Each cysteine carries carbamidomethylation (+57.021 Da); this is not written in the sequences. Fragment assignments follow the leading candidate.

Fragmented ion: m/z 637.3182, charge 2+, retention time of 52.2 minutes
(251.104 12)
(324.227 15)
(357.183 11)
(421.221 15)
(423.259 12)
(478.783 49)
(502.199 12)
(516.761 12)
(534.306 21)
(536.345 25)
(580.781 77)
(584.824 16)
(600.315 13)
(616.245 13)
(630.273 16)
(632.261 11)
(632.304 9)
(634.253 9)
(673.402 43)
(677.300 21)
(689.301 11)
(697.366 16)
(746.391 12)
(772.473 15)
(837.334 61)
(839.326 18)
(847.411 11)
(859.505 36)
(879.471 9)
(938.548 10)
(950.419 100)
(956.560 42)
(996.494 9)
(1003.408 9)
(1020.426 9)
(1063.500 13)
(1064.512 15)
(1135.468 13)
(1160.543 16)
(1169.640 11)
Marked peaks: 677.30 y5, 837.33 y6 +C, 950.42 y7 +I, 1063.50 y8 +I, 1160.54 y9 +P, 580.78 y9(2+), 324.23 b3 +IPI, 1064.51 y8 13C
Peptide: IPIICICNDR [90%]
Modified residues: only the fixed ones
Share of listed intensity explained: 38%
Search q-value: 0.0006
Order taken from the database: I6-R10

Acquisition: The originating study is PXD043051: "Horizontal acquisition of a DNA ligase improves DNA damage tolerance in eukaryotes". Material from Adineta vaga was analysed. Experimental condition: material: whole animal soluble protein extract. Proteins were proteolysed with trypsin. Spectra from timsTOF Pro.